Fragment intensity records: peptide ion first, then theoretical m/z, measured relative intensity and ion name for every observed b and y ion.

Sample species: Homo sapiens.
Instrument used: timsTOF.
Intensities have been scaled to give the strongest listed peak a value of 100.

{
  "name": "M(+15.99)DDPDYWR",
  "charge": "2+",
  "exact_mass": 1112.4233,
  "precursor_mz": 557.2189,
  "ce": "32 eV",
  "msms": [[361.198, 24, "y2"], [378.097, 26, "b3"], [524.262, 35, "y3"], [590.176, 16, "b5"], [639.289, 39, "y4"], [736.341, 100, "y5"], [851.368, 26, "y6"], [939.319, 14, "b7"], [966.395, 22, "y7"]]
}

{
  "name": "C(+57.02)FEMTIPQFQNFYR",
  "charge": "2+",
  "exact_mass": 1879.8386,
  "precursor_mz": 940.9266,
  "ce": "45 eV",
  "msms": [[437.149, 53, "b3"], [485.251, 48, "y3"], [568.189, 100, "b4"], [669.237, 59, "b5"], [727.352, 55, "y5"], [782.321, 26, "b6"], [874.421, 45, "y6"], [1099.532, 93, "y8"], [1313.664, 43, "y10"]]
}

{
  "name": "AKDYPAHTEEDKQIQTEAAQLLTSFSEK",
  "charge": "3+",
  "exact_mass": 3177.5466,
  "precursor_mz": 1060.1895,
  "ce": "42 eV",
  "msms": [[276.155, 41, "y2"], [315.166, 26, "b3"], [510.256, 36, "y4"], [646.320, 100, "b6"], [698.336, 13, "y6"], [776.896, 52, "y14++"], [783.378, 35, "b7"], [928.445, 46, "b16++"], [1028.484, 57, "b18++"], [1123.599, 43, "y10"], [1142.511, 36, "b10"], [1184.574, 66, "b21++"], [1291.640, 29, "b23++"]]
}

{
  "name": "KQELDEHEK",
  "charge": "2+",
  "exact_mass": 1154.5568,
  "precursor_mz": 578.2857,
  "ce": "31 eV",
  "msms": [[542.257, 98, "y4"], [614.314, 80, "b5"], [657.284, 100, "y5"], [743.357, 59, "b6"], [770.368, 33, "y6"], [899.411, 35, "y7"], [1009.458, 24, "b8"], [1027.469, 48, "y8"]]
}

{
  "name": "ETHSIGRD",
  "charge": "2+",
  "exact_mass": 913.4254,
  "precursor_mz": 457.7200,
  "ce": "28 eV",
  "msms": [[347.167, 49, "y3"], [368.156, 54, "b3"], [455.188, 61, "b4"], [460.251, 56, "y4"], [547.283, 100, "y5"], [684.342, 63, "y6"], [785.390, 27, "y7"]]
}

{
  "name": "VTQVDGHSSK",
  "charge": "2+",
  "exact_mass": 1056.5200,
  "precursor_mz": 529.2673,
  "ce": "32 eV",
  "msms": [[321.177, 72, "y3"], [515.257, 23, "y5"], [600.299, 15, "b6"], [630.284, 87, "y6"], [729.353, 100, "y7"], [857.411, 43, "y8"], [958.459, 32, "y9"]]
}

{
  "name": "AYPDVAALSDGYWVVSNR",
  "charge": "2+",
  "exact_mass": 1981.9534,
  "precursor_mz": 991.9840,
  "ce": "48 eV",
  "msms": [[376.194, 46, "y3"], [475.262, 58, "y4"], [546.256, 37, "b5"], [574.331, 30, "y5"], [617.293, 41, "b6"], [688.330, 54, "b7"], [760.410, 100, "y6"], [801.414, 28, "b8"], [980.495, 26, "y8"], [1060.495, 63, "b11"], [1095.522, 35, "y9"], [1182.554, 65, "y10"], [1223.558, 29, "b12"], [1295.638, 35, "y11"], [1366.675, 38, "y12"], [1437.712, 9, "y13"]]
}